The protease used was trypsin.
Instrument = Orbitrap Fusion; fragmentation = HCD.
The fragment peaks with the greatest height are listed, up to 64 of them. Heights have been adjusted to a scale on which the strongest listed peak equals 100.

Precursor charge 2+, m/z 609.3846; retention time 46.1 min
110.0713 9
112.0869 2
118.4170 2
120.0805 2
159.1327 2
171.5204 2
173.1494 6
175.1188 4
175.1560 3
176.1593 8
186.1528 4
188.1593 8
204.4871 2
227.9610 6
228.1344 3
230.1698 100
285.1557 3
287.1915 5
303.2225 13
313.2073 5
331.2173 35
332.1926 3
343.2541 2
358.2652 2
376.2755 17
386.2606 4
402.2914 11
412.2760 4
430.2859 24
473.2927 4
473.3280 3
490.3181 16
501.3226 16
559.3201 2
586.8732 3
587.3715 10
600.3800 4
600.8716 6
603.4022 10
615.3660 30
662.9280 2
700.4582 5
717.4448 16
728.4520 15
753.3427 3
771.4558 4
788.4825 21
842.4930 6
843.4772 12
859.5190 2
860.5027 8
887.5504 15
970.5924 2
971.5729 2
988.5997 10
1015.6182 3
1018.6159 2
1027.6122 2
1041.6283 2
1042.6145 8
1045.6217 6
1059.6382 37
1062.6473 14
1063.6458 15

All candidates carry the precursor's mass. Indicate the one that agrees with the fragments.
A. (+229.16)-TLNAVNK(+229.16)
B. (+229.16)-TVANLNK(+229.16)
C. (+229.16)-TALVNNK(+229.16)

Candidate B, (+229.16)-TVANLNK(+229.16). The matched b and y ions number 6 for A, 12 for B and 6 for C.

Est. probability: 0.99
Marked peaks: 376.2755 y1, 490.3181 y2, 603.4022 y3, 717.4448 y4, 788.4825 y5, 887.5504 y6, 331.2173 b1, 430.2859 b2, 501.3226 b3, 615.3660 b4, 728.4520 b5, 842.4930 b6, 358.2652 y1-H2O, 473.2927 y2-NH3, 771.4558 y5-NH3, 412.2760 b2-H2O, 303.2225 a1, 402.2914 a2, 473.3280 a3, 587.3715 a4, 700.4582 a5, 600.3800 precursor-H2O++, 600.8716 precursor-NH3++, 228.1344 int. NL, 285.1557 int. VAN, 230.1698 whole tag